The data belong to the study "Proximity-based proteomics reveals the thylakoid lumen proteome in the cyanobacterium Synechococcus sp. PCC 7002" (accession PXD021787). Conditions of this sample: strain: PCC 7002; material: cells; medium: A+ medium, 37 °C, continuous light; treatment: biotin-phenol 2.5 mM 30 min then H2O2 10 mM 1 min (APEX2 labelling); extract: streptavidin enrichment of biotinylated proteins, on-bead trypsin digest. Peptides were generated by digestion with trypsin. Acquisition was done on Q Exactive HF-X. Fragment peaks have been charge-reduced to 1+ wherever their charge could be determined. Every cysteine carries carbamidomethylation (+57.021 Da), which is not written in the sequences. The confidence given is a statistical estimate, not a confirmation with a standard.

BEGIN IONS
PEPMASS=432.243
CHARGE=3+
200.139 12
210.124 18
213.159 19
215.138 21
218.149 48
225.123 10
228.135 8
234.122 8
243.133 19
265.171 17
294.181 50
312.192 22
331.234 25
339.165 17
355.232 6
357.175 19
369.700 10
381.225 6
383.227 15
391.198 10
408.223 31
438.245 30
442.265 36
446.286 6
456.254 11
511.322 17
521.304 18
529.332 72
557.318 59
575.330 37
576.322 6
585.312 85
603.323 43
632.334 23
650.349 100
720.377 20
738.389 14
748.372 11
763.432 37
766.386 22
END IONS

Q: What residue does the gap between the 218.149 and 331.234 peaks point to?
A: The gap amounts to 113.085; the matching residue is leucine or isoleucine (L/I) at residue mass 113.084.

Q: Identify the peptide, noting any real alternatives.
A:
- ELRGFYPTLAK: 99%

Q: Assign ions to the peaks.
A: 200.139 = y2-H2O | 215.138 = a2 | 218.149 = y2 | 225.123 = b2-H2O | 243.133 = b2 | 265.171 = y5++ | 294.181 = internal PTL-H2O | 312.192 = internal PTL | 331.234 = y3 | 381.225 = b3-H2O | 383.227 = internal PTLA | 438.245 = b4-H2O | 456.254 = b4 | 511.322 = y5-H2O | 529.332 = y5 | 575.330 = a5 | 585.312 = b5-H2O | 603.323 = b5 | 738.389 = a6 | 748.372 = b6-H2O | 766.386 = b6